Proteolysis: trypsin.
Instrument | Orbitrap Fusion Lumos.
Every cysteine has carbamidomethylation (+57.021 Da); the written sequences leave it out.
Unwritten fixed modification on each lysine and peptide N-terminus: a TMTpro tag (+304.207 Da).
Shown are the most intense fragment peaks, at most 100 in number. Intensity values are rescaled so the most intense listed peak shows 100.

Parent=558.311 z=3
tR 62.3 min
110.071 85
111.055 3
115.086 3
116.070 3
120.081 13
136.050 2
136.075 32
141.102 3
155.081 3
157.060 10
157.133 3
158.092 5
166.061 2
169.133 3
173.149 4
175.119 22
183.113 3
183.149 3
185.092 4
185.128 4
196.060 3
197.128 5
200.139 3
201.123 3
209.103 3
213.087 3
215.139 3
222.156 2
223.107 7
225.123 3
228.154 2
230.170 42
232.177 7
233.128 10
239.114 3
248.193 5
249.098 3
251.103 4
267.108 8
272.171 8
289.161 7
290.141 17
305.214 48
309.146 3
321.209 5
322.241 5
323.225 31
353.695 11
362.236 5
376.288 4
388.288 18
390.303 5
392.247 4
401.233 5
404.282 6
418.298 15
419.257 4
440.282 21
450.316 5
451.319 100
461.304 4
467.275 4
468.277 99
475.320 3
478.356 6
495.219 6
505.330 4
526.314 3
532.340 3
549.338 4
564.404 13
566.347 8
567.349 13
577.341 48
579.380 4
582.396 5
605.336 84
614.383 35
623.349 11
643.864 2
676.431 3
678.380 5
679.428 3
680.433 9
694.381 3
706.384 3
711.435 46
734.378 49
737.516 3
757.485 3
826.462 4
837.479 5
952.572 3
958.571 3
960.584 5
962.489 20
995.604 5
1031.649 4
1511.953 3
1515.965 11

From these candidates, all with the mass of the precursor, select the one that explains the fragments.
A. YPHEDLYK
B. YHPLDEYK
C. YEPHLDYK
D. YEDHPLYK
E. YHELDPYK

Candidate E. Matched b and y ions: 3 for A, 4 for B, 4 for C, 3 for D and 8 for E.

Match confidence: confident
Peak assignments:
451.319	y1
614.383	y2
711.435	y3
826.462	y4
468.277	b1
605.336	b2
734.378	b3
962.489	b5
440.282	a1
577.341	a2
706.384	a3
185.092	internal-DP-28
213.087	internal-DP
239.114	internal-HE-28
249.098	internal-HE-18
267.108	internal-HE
495.219	internal-HELD
110.071	immonium H
136.075	immonium Y
305.214	tag ion